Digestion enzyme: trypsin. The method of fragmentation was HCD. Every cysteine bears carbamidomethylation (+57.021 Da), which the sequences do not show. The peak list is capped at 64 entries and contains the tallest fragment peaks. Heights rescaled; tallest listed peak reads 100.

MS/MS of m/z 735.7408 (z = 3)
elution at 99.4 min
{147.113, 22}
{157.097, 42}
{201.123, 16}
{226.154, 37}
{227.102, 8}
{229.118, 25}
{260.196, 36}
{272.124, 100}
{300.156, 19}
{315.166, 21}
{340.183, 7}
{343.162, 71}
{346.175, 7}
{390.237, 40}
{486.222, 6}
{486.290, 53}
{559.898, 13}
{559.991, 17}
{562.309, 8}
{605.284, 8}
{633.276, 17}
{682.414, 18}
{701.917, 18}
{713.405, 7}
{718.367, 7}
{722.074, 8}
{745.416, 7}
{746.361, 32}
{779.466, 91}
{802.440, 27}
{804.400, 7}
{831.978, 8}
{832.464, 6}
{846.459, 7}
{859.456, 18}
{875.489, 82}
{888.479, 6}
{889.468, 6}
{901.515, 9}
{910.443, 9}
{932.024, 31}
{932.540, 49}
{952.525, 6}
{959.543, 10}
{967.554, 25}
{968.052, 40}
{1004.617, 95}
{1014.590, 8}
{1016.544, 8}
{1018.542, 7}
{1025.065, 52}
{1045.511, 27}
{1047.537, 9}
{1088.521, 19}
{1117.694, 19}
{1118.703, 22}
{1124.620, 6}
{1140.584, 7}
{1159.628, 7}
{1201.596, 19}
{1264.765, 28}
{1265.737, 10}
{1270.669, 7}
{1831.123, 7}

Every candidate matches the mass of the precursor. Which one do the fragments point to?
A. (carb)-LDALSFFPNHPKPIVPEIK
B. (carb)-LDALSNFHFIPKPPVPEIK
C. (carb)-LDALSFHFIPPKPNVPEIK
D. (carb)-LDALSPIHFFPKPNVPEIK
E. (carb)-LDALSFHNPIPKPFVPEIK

B fits best.

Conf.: secure, 99%
Assigned peaks: {"y(1) +K": 147.113, "y(2) +I": 260.196, "y(4) +PE": 486.290, "y(6) +PV": 682.414, "y(7) +P": 779.466, "y(7)++": 390.237, "y(9) +PK": 1004.617, "y(10) +I": 1117.694, "y(11) +F": 1264.765, "y(14)++ +NFH": 831.978, "y(15)++ +S": 875.489, "y(16)++ +L": 932.024, "y(17)++ +A": 967.554, "y(18)++ +D": 1025.065, "b(1) +(carb)-L": 157.097, "b(2) +D": 272.124, "b(3) +A": 343.162, "b(7)": 804.400, "b(9) +HF": 1088.521, "b(10) +I": 1201.596, "y(18)-NH3++": 1016.544, "a(3)": 315.166, "internal LS": 201.123, "internal PK": 226.154, "internal PE": 227.102, "internal DAL": 300.156, "y(17)++ isotope": 968.052, "y(10) isotope": 1118.703}